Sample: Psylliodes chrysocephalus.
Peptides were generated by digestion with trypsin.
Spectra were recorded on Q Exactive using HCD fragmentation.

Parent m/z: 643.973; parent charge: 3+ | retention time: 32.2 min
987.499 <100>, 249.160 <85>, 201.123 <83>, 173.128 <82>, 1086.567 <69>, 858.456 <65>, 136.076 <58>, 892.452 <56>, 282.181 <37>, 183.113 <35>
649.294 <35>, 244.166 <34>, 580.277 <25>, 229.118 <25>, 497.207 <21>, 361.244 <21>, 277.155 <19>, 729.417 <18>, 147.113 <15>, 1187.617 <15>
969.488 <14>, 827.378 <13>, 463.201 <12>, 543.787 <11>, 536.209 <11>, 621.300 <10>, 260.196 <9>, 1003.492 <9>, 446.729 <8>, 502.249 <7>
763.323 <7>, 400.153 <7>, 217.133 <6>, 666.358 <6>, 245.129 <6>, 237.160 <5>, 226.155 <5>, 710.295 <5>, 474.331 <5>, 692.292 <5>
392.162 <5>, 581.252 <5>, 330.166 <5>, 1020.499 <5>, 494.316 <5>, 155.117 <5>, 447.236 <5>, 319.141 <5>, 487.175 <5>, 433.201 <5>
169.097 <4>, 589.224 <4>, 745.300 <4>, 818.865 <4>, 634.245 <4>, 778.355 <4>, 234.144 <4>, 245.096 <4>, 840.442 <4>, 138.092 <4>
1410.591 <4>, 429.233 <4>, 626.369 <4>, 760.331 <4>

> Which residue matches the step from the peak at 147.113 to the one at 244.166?
The observed gap, 97.053, agrees with the residue mass of proline (P), 97.053.

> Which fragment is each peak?
147.113 [y(1) +K]; 244.166 [y(2) +P]; 666.358 [y(6)]; 892.452 [y(8) +PE]; 446.729 [y(8)²⁺]; 827.378 [y(15)²⁺]; 277.155 [b(2) +YI]; 763.323 [b(7)]; 226.155 [y(2)-H2O]; 1003.492 [y(9)-NH3]; 502.249 [y(9)-NH3²⁺]; 818.865 [y(15)-NH3²⁺]; 249.160 [a(2)]; 319.141 [int(NGF)]; 536.209 [int(PEGDH)]; 649.294 [int(PEGDHI)]; 136.076 [imm Y]

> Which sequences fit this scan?
  YIADENGFQPEGDHIPK 0.99

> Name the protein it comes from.
Uncharacterized protein (PSYICH_LOCUS5795, A0A9P0GCT4), residues 109 to 125.